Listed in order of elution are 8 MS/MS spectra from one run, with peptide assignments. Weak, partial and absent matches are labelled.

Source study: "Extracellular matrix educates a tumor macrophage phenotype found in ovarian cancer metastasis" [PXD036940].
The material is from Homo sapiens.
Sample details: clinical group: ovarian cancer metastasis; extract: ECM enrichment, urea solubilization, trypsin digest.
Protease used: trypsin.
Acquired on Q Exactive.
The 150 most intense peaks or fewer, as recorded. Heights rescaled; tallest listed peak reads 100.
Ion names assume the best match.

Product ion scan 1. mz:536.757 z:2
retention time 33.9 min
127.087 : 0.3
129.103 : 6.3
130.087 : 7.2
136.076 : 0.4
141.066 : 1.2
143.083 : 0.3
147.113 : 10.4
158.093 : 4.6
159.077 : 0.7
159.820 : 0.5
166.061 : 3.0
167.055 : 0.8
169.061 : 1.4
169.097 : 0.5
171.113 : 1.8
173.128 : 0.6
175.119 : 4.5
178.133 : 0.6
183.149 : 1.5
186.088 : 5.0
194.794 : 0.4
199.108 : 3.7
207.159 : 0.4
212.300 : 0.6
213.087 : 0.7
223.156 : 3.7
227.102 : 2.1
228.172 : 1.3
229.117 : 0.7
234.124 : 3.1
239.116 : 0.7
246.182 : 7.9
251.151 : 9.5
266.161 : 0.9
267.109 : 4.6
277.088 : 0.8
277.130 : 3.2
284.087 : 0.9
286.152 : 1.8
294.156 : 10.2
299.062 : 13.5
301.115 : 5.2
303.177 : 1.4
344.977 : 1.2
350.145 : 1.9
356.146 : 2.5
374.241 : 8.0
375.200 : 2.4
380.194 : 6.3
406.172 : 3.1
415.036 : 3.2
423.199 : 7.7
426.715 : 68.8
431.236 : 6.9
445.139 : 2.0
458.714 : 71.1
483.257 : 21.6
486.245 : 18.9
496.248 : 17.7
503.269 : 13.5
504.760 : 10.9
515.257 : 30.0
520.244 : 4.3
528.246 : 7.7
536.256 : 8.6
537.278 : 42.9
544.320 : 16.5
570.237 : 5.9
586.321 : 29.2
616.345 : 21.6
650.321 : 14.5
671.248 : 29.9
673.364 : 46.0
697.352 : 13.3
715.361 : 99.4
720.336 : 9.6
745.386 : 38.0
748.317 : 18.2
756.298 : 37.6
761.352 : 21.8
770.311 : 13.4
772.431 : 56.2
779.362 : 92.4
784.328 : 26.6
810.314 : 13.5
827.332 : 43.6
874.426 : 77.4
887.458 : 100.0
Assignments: 147.113 y1 +K | 246.182 y2 +V | 374.241 y4 +GA | 650.321 y6 +M[Oxidation]E | 779.362 y7 +E | 458.714 y8^2 +H | 294.156 b2 +[Carbamyl]-LH | 423.199 b3 +E | 570.237 b4 +M[Oxidation] | 350.145 b5^2 +E | 756.298 b6 +G | 827.332 b7 +A | 130.087 y1-NH3 | 228.172 y2-H2O | 586.321 y6-CH4SO | 715.361 y7-CH4SO | 761.352 y7-H2O | 426.715 y8-CH4SO^2 | 129.103 a1 | 266.161 a2 | 504.760 precursor-CH4SO^2 | 528.246 precursor-NH3^2
Potential peptides: {"[Carbamyl]-LHEM[Oxidation]EGAVK": "90%"}
Molecular formula: C44H73N13O16S | Intensity explained: 43% | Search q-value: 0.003 | Taxon: Homo sapiens | Order taken from the database: none

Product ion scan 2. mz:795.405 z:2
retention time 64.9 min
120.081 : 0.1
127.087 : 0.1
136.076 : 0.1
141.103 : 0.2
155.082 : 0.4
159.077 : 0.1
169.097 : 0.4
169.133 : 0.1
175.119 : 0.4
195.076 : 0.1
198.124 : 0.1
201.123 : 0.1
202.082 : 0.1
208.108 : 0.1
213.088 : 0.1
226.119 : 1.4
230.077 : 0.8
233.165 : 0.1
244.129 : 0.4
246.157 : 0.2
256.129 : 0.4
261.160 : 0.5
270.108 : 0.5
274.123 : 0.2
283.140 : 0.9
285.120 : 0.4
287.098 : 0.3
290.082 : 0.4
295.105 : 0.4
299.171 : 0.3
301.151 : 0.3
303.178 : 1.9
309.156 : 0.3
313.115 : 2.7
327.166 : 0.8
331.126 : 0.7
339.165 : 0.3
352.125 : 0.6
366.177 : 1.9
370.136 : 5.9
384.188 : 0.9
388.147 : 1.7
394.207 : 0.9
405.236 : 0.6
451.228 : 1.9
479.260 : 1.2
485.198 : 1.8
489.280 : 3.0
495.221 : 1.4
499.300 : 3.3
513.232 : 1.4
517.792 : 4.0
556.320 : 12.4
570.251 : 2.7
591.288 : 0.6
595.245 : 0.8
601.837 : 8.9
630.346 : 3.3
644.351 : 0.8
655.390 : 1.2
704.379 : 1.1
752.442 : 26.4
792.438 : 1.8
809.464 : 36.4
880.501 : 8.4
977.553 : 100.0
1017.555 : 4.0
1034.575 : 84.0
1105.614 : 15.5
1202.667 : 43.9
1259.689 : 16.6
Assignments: 175.119 y1 +R | 246.157 y2 +A | 303.178 y3 +G | 499.300 y5 +PV | 556.320 y6 +G | 655.390 y7 +V | 752.442 y8 +P | 809.464 y9 +G | 405.236 y9^2 | 880.501 y10 +A | 977.553 y11 +P | 489.280 y11^2 | 1034.575 y12 +G | 517.792 y12^2 | 1105.614 y13 +A | 1202.667 y14 +P | 601.837 y14^2 | 1259.689 y15 +G | 630.346 y15^2 | 230.077 b2 +[Carbamyl]-GE | 331.126 b3 +T | 388.147 b4 +G | 485.198 b5 +P | 792.438 y9-NH3 | 1017.555 y12-NH3 | 313.115 b3-H2O | 370.136 b4-H2O | 595.245 b7-H2O | 202.082 a2 | 127.087 int GP-CO | 141.103 int PA-CO | 155.082 int GP | 159.077 int TG | 169.097 int PA | 226.119 int GPA | 256.129 int TGP | 283.140 int GPAG | 327.166 int TGPA | 394.207 int PAGPA | 451.228 int PAGPAG | 479.260 int PAGPVG
Potential peptides: {"[Carbamyl]-GETGPAGPAGPVGPVGAR": "85%"}
Molecular formula: C67H108N22O23 | Intensity explained: 96% | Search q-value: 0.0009 | Taxon: Homo sapiens | Order taken from the database: G1-E2, P14-V15

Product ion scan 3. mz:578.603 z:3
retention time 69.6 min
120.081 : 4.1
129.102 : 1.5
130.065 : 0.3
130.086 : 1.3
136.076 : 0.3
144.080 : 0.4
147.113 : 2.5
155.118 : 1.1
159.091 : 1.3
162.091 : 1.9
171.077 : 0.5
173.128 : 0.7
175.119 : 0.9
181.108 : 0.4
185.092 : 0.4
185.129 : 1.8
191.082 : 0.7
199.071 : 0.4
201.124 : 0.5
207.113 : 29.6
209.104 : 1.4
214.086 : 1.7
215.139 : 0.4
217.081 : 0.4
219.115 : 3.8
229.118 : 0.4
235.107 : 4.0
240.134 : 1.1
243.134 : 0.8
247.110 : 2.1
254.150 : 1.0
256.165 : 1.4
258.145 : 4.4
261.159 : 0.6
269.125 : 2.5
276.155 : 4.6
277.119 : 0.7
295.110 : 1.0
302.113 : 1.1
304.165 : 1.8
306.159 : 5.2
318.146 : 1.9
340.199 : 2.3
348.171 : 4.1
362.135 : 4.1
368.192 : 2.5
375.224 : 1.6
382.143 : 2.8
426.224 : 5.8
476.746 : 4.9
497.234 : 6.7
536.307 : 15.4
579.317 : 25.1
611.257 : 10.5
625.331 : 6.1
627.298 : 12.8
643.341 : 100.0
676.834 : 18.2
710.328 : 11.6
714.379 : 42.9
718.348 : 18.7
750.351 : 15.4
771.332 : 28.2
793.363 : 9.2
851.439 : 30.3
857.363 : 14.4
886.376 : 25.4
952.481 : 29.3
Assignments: 147.113 y1 +K | 276.155 y2 +E | 375.224 y3 +V | 643.341 y6 +PGN | 714.379 y7 +A | 851.439 y8 +H | 426.224 y8^2 | 952.481 y9 +T | 476.746 y9^2 | 627.298 y11^2 +N[Deamidated]W | 676.834 y12^2 +V | 750.351 y13^2 +M[Oxidation] | 235.107 b2 +SF | 382.143 b3 +M[Oxidation] | 129.102 y1-H2O | 130.086 y1-NH3 | 258.145 y2-H2O | 625.331 y6-H2O | 718.348 y13-CH4SO^2 | 318.146 b3-CH4SO | 207.113 a2 | 181.108 int HA-CO | 201.124 int VE-CO | 209.104 int HA | 219.115 int M[Oxidation]V-CO | 229.118 int VE | 247.110 int M[Oxidation]V | 269.125 int PGN | 295.110 int FM[Oxidation] | 302.113 int N[Deamidated]W | 362.135 int M[Oxidation]VN[Deamidated] | 368.192 int PGNV | 497.234 int PGNVE | 120.081 immonium F | 159.091 immonium W
Potential peptides: {"SFM[Oxidation]VN[Deamidated]WTHAPGNVEK": "95%"}
Molecular formula: C77H112N20O24S | Intensity explained: 68% | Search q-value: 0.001 | Taxon: Homo sapiens | Order taken from the database: S1-F2, N5-W6, P10-N12

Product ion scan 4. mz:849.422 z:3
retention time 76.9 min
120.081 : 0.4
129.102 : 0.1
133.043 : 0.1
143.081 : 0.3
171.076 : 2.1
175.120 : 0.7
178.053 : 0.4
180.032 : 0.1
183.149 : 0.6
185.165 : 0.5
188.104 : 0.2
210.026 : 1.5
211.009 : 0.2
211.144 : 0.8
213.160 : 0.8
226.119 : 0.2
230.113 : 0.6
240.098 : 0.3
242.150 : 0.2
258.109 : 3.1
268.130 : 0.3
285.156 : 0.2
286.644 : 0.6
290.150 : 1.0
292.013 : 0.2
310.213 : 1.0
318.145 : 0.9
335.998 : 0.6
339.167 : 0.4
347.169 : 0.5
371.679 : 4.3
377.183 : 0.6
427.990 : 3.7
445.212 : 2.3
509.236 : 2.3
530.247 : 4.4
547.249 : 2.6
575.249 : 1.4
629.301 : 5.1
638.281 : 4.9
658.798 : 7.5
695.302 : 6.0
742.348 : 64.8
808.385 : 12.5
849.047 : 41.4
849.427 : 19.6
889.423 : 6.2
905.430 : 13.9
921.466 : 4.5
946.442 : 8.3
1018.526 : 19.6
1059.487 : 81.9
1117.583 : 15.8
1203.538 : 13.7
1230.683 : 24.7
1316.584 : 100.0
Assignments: 175.120 y1 +R | 290.150 y2 +D | 347.169 y3 +G | 286.644 y5^2 +PQ | 629.301 y6 +G | 742.348 y7 +P[Oxidation] | 371.679 y7^2 | 889.423 y8 +F | 445.212 y8^2 | 946.442 y9 +G | 1059.487 y10 +P[Oxidation] | 530.247 y10^2 | 1203.538 y12 +GS | 1316.584 y13 +P[Oxidation] | 658.798 y13^2 | 213.160 b2 +IV | 310.213 b3 +P | 1117.583 b12 | 1230.683 b13 +L | 185.165 a2 | 849.427 precursor^3 | 143.081 int P[Oxidation]G-CO | 171.076 int P[Oxidation]G | 183.149 int PL-CO | 211.144 int PL | 226.119 int PQ | 240.098 int GAE-H2O | 258.109 int GAE | 268.130 int P[Oxidation]GP | 318.145 int P[Oxidation]GF | 339.167 int PP[Oxidation]GA | 509.236 int P[Oxidation]GPP[Oxidation]GA | 575.249 int P[Oxidation]GSP[Oxidation]GF | 120.081 immonium F
Potential peptides: {"IVPLP[Oxidation]GPP[Oxidation]GAEGLP[Oxidation]GSP[Oxidation]GFP[Oxidation]GPQGDR": "35%"}

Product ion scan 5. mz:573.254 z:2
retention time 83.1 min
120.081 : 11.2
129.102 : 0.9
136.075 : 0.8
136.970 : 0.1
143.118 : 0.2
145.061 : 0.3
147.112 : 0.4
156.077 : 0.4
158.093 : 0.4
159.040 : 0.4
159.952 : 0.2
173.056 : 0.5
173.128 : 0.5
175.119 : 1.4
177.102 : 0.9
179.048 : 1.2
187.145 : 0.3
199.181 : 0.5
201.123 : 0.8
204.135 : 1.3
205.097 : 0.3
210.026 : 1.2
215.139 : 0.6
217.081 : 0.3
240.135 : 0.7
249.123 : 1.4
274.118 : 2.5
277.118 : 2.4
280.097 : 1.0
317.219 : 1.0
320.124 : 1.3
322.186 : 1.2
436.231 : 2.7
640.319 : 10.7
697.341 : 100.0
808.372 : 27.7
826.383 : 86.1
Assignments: 175.119 y1 +R | 322.186 y2 +F | 436.231 y3 +N | 640.319 y5 +GF | 697.341 y6 +G | 826.383 y7 +E | 173.056 b2 +DG | 320.124 b3 +F | 158.093 y1-NH3 | 808.372 y7-H2O | 145.061 a2 | 177.102 int GF-CO | 205.097 int GF | 249.123 int FE-CO | 277.118 int FE | 120.081 immonium F
Potential peptides: {"DGFEGGFNFR": "99%"}
Molecular formula: C52H68N14O16 | Intensity explained: 94% | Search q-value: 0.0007 | Taxon: Homo sapiens | Order taken from the database: D1-G2, G6-F7

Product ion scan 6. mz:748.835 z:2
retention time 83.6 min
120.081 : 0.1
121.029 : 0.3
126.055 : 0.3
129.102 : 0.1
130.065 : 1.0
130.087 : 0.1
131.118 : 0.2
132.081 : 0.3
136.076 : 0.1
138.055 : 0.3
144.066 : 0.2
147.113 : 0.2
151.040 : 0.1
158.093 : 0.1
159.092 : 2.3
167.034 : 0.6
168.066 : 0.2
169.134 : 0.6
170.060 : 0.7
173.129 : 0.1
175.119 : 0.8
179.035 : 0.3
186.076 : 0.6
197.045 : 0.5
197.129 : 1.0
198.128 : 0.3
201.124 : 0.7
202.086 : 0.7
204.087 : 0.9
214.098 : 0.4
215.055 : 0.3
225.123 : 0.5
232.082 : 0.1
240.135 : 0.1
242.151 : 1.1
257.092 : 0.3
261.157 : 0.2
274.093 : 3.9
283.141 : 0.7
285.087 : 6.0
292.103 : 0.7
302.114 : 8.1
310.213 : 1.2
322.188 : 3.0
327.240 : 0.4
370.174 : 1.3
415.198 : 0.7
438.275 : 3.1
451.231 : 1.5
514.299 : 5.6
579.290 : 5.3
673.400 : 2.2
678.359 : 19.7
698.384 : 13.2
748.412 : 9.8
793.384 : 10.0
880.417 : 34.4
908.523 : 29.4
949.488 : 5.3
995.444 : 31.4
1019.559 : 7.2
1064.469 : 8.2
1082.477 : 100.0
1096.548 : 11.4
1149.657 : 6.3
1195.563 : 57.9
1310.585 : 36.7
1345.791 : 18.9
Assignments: 175.119 y1 +R | 322.188 y2 +F | 451.231 y3 +Q[Deamidated] | 579.290 y4 +Q | 678.359 y5 +V | 793.384 y6 +D | 880.417 y7 +S | 995.444 y8 +D | 1082.477 y9 +S | 1195.563 y10 +I | 1310.585 y11 +D | 302.114 b2 +WD | 415.198 b3 +I | 158.093 y1-NH3 | 1064.469 y9-H2O | 173.129 int IS-CO | 201.124 int IS | 120.081 immonium F | 159.092 immonium W
Potential peptides: {"WDISDSDVQQ[Deamidated]FR": "95%"}
Molecular formula: C65H93N17O24 | Intensity explained: 70% | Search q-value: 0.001 | Taxon: Homo sapiens | Order taken from the database: none

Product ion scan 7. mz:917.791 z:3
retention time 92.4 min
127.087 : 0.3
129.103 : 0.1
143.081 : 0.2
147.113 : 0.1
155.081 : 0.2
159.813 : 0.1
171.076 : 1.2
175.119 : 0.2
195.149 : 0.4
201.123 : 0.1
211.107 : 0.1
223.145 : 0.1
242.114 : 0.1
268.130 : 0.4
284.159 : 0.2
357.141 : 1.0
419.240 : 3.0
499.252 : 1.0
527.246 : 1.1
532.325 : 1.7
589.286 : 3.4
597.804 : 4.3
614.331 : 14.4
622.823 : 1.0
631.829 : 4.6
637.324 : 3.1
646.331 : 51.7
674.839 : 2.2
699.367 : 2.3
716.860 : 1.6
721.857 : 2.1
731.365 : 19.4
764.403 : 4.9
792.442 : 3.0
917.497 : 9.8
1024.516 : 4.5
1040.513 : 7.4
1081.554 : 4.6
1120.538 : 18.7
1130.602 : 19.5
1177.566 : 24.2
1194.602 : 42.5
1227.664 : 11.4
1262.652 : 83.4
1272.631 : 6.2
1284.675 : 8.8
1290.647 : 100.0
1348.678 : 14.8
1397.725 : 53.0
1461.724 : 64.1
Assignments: 175.119 y1 +R | 419.240 y3 +PF | 532.325 y4 +L | 792.442 y6 +LM[Oxidation] | 1081.554 y9 +GTM | 1194.602 y10 +P[Oxidation] | 597.804 y10^2 | 646.331 y11^2 +P | 1348.678 y12 +G | 674.839 y12^2 | 1461.724 y13 +P[Oxidation] | 731.365 y13^2 | 155.081 b2 +GP | 268.130 b3 +P[Oxidation] | 764.403 b8 | 1120.538 b12 | 1177.566 b13 +G | 589.286 b13^2 | 1290.647 b14 +L | 1130.602 y10-CH4SO | 1227.664 y11-CH4SO | 614.331 y11-CH4SO^2 | 1284.675 y12-CH4SO | 1397.725 y13-CH4SO | 699.367 y13-CH4SO^2 | 1272.631 b14-H2O | 721.857 b16-H2O^2 | 127.087 a2 | 1262.652 a14 | 143.081 int P[Oxidation]G-CO | 171.076 int P[Oxidation]G | 211.107 int PP[Oxidation] | 242.114 int P[Oxidation]GA | 284.159 int P[Oxidation]GL | 357.141 int P[Oxidation]GAD | 527.246 int P[Oxidation]GADGL
Potential peptides: {"GPP[Oxidation]GRP[Oxidation]GLP[Oxidation]GADGLP[Oxidation]GPP[Oxidation]GTMLM[Oxidation]LPFR": "35%", "GP[Oxidation]PGRP[Oxidation]GLP[Oxidation]GADGLP[Oxidation]GPP[Oxidation]GTMLM[Oxidation]LPFR": "20%", "GP[Oxidation]P[Oxidation]GRPGLP[Oxidation]GADGLP[Oxidation]GPP[Oxidation]GTMLM[Oxidation]LPFR": "20%"}
Localization is not certain.

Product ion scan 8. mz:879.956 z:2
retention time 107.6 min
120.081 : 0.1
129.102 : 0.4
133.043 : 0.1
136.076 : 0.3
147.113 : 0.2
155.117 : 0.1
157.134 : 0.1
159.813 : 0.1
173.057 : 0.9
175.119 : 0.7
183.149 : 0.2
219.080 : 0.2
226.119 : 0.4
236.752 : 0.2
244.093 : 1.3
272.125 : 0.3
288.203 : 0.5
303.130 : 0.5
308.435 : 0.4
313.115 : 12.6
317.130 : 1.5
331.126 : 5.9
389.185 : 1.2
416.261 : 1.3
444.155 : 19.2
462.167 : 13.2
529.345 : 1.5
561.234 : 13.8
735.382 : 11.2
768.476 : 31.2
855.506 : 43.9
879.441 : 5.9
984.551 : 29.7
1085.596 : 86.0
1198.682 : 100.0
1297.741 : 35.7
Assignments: 175.119 y1 +R | 288.203 y2 +L | 416.261 y3 +Q | 529.345 y4 +L | 768.476 y7 +PAA | 855.506 y8 +S | 984.551 y9 +E | 1085.596 y10 +T | 1198.682 y11 +I | 1297.741 y12 +V | 173.057 b1 +[Carbamyl]-E | 244.093 b2 +A | 331.126 b3 +S | 462.167 b4 +M | 561.234 b5 +V | 313.115 b3-H2O | 444.155 b4-H2O | 303.130 a3 | 219.080 int SM | 389.185 int ASMV
Potential peptides: {"[Carbamyl]-EASMVITESPAALQLR": "90%"}
Molecular formula: C74H127N21O26S | Intensity explained: 95% | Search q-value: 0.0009 | Taxon: Homo sapiens | Order taken from the database: P10-A12